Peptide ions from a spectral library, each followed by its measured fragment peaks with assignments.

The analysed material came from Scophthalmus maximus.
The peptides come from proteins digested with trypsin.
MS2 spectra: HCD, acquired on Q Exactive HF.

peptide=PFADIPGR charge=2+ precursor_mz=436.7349
110.07|5.9
120.07|1.3
120.08|16.5 "imm F"
129.10|5.9
130.09|2.4
136.08|3.6
143.12|3.7
144.08|3.2
147.11|3.2
155.08|1.2 "int. PG"
157.11|1.3 "y1-H2O"
157.13|1.0
158.09|1.0 "y1-NH3"
159.08|2.6 "int. AD-CO"
169.13|1.0
172.11|1.3
175.12|10.2 "y1"
187.07|1.0 "int. AD"
187.14|6.8
191.12|2.6 "int. FA-CO"
199.18|1.4
215.14|1.1
217.13|80.2 "a2"
219.11|2.8 "int. FA"
225.97|1.2
232.14|1.4 "y2"
245.13|30.9 "b2"
251.07|1.1
251.15|1.1
269.16|1.7
288.20|1.7
312.17|12.7 "y3-NH3"
316.17|8.0 "b3"
323.15|2.0
329.19|25.0 "y3"
334.14|3.3 "int. FAD"
388.21|1.1 "y7++"
401.29|1.4
419.23|1.3
424.27|1.1 "y4-H2O"
425.26|1.5 "y4-NH3"
429.29|1.4
431.19|11.7 "b4"
442.28|59.6 "y4"
450.73|1.2
451.23|1.5
499.80|1.8
515.33|1.7
516.28|1.2 "a5"
544.27|2.0 "b5"
548.33|3.8
557.30|27.4 "y5"
588.32|1.1
628.34|100.0 "y6"
648.32|1.0
685.44|3.3
692.35|1.2
701.41|1.1
729.34|1.8
763.39|3.0
764.41|1.4
774.37|1.1
775.41|85.7 "y7"
785.40|1.7
Posterior probability: 99%